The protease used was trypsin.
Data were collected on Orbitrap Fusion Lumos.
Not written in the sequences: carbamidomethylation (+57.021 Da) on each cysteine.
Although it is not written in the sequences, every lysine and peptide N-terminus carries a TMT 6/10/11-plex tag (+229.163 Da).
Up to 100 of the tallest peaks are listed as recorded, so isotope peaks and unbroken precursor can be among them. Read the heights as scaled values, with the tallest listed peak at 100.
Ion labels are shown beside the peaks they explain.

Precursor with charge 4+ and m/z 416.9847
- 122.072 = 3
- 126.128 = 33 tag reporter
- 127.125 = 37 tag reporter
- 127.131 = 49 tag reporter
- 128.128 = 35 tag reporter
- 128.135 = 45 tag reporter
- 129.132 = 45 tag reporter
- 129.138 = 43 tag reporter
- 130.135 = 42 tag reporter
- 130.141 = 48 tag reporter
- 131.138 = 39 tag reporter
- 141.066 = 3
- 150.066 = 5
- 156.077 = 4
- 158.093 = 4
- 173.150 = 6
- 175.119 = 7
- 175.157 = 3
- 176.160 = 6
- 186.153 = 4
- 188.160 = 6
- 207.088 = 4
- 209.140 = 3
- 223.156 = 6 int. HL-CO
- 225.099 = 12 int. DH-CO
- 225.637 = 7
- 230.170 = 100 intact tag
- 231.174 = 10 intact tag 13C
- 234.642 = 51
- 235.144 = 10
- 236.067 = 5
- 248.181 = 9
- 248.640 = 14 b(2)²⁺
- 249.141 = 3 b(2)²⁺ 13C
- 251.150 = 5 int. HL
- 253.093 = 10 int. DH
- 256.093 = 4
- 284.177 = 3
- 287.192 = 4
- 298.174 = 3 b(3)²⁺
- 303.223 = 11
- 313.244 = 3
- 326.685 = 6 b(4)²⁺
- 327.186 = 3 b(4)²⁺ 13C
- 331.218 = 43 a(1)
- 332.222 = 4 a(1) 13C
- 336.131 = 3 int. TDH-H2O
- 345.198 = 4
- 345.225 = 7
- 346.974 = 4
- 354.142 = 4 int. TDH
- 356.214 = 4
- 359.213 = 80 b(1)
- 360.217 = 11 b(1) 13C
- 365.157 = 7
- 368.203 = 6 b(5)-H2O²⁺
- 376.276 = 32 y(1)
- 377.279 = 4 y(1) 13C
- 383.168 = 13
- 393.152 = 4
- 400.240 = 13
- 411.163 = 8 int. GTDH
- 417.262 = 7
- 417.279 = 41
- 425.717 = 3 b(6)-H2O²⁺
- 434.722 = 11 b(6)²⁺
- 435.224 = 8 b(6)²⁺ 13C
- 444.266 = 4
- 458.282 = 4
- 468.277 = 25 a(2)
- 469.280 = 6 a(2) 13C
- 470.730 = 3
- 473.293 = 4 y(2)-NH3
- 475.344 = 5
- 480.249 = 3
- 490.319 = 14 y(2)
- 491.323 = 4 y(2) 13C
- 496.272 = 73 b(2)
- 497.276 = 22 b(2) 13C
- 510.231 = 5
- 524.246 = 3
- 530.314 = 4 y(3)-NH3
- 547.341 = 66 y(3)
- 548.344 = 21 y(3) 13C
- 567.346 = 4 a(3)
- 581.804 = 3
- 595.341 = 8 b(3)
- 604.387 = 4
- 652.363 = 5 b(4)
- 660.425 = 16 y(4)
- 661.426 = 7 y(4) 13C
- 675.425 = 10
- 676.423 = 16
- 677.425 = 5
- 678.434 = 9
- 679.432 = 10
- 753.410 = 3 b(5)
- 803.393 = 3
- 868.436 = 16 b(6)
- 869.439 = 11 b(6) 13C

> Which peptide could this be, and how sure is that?
EHVGTDHLGNK
Match confidence: 0.99

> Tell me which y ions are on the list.
y1, y2, y3 and y4.

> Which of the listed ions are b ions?
b1, b2, b3, b4, b5 and b6.

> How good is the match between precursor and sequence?
m/z (calc) = 416.9835; error = +3.0 ppm.

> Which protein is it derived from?
NADH dehydrogenase [ubiquinone] 1 alpha subcomplex assembly factor 2 (Ndufaf2, Q59J78), residues 21 to 31.